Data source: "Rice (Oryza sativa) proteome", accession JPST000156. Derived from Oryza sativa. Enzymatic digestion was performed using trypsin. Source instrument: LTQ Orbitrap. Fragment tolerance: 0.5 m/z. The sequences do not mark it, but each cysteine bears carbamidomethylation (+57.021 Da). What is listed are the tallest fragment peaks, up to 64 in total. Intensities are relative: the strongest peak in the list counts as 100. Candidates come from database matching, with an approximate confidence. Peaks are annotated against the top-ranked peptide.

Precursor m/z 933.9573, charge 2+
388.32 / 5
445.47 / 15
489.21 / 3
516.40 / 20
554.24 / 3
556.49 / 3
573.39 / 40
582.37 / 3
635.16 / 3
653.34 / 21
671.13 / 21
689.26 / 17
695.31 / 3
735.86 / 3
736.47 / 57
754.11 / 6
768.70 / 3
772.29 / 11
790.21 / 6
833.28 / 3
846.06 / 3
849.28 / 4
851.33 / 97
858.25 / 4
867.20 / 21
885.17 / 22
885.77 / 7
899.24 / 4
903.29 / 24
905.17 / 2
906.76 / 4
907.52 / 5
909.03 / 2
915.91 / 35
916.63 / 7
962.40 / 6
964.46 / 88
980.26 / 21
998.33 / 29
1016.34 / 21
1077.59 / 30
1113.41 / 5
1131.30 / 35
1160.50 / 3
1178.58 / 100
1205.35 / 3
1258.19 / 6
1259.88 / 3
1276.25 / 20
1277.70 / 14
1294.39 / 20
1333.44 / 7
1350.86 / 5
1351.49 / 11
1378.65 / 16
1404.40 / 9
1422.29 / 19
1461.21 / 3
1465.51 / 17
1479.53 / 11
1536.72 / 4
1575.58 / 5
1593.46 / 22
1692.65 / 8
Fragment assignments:
1178.58 → y11
851.33 → y8
964.46 → y9
736.47 → y7
573.39 → y6
1131.30 → b12
1077.59 → y10
998.33 → b11-H2O
903.29 → b10
1593.46 → b17
885.17 → b10-H2O
1016.34 → b11
671.13 → b8-H2O
1294.39 → b13
516.40 → y5
1465.51 → y14
689.26 → b8
1378.65 → y13
445.47 → y4
1277.70 → y12
1479.53 → b16
772.29 → b9-H2O
1351.49 → b14
1404.40 → b15-H2O
1692.65 → b18
1333.44 → b14-H2O
790.21 → b9
388.32 → y3
1113.41 → b12-H2O
1575.58 → b17-H2O
1536.72 → y15
833.28 → y8-H2O
1160.50 → y11-H2O
489.21 → b6
Ranking:
1. ASGDASTVTLLDYGAGNVR	firm
Modified residues: none; Chemical formula: C78H127N23O30; Calculated monoisotopic mass: 1865.9119 Da; Intensity explained: 78%; Bond coverage: 15 of 18; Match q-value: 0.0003